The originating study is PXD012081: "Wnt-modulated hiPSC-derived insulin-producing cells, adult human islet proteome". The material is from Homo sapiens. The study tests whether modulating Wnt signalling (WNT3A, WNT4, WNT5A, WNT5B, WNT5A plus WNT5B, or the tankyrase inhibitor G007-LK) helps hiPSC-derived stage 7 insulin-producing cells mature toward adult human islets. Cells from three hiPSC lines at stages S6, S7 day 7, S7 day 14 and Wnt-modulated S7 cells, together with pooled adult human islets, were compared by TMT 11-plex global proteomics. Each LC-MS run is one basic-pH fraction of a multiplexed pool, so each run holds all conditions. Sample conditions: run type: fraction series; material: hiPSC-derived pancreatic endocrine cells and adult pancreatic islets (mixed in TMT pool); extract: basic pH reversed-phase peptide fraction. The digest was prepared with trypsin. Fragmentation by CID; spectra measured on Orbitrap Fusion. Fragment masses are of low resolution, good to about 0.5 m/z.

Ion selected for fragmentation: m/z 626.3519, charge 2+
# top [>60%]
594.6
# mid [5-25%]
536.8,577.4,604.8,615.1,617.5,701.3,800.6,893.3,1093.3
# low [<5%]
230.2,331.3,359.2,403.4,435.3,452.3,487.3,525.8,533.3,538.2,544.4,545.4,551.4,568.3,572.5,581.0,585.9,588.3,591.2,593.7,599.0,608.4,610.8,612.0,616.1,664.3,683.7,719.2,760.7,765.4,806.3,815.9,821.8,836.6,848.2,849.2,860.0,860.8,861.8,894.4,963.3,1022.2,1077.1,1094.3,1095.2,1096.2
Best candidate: (tmt)-EGATLVYGGR (0.90)
Formula: C52[13C]4H91N14[15N]O17 | Error: +5.6 ppm | Matched intensity: 15% | Cleavages seen: 5 of 9 | Organism: Homo sapiens | Measured neutral mass: 1250.689 Da
Explained peaks:
359.2: b1
435.3: y4-NH3
588.3: b4
617.5: p-H2O++
701.3: b5
800.6: b6
893.3: y9
894.4: y9 M+1
963.3: b7